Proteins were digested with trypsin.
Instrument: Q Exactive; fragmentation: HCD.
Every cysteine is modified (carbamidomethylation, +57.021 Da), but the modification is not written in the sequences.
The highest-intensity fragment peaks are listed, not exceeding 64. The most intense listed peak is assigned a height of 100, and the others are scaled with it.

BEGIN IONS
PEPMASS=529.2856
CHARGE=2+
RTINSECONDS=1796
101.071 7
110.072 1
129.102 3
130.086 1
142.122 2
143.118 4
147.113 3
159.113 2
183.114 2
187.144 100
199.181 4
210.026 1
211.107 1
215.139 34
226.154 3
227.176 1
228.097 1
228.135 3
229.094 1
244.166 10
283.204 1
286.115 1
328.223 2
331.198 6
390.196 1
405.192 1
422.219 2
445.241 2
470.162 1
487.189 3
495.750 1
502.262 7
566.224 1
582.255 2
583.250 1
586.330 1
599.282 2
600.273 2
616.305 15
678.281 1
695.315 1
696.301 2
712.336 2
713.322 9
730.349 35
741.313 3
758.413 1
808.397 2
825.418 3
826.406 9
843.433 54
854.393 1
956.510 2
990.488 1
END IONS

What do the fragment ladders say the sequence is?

Precursor (2+) at m/z 529.2856: neutral mass 1056.557 Da.

y series, C-terminal residue first, counted from water plus a proton (19.018):
y1 147.113: +128.095 = K
y2 244.166: +97.053 = P
y3 331.198: +87.032 = S
y4 445.241: +114.043 = N
y5 502.262: +57.021 = G
y6 616.305: +114.043 = N
y7 730.349: +114.044 = N
y8 843.433: +113.084 = L/I
y9 956.510: +113.077 = L/I
Intact peptide (MH+) less the final y ion: 101.05 = T

b ladder (N-terminus first), start = proton (1.007):
b2 215.139: +214.132 = a gap, perhaps L/I + T
b3 328.223: +113.084 = L/I

Assigned peptide TLLNNGNSPK, theoretical mass 1056.556 Da. Caveat: nothing in these steps tells L from I.

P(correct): 0.99
Peak annotations:
  129.10 y1-H2O
  130.09 y1-NH3
  147.11 y1
  187.14 a2
  199.18 internal LL-CO
  215.14 b2
  226.15 y2-H2O
  227.18 internal LL
  228.14 internal LN
  229.09 internal NN
  244.17 y2
  286.12 internal NNG
  328.22 b3
  331.20 y3
  422.22 y8^2+
  445.24 y4
  502.26 y5
  599.28 y6-NH3
  616.31 y6
  712.34 y7-H2O
  713.32 y7-NH3
  730.35 y7
  825.42 y8-H2O
  826.41 y8-NH3
  843.43 y8
  956.51 y9